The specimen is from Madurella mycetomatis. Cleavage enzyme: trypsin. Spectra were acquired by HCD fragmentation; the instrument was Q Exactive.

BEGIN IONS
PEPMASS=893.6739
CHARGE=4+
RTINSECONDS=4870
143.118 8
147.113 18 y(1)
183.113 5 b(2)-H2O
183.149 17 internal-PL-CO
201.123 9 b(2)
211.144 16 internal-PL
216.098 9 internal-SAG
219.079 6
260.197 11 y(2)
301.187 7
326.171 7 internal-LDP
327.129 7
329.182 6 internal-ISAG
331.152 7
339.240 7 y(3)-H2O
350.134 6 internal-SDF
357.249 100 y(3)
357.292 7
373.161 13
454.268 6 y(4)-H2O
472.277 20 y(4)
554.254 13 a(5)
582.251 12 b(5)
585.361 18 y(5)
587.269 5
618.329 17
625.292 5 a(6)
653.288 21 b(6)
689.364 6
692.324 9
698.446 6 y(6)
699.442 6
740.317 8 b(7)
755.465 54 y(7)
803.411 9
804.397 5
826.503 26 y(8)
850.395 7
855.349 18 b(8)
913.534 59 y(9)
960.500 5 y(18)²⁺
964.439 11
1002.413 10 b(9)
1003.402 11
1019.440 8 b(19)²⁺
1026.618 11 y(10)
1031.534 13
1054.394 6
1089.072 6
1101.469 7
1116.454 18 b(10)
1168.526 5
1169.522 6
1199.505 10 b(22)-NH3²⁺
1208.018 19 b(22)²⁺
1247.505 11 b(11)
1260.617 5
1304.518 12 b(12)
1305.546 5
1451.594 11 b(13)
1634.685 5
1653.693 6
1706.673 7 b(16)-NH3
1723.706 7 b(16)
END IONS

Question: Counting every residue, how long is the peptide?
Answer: Its length is 33 residues.

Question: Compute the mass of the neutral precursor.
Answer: Evaluating 4 × (m/z − 1.00728) gives 3570.666 Da.

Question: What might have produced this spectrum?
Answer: LSDEHASDFNMGFNSAKGEYVDMISAGILDPLK
Certainty: 99%

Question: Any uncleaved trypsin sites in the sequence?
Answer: Missed cleavage count: 1; located after K17.

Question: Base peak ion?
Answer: The ion observed at m/z 357.249 is y(3). It represents the last 3 residues (PLK), charge 1+.

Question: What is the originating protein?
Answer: Heat shock protein 60 (MMYC01_201385, A0A175WCI9), residues 497 to 529.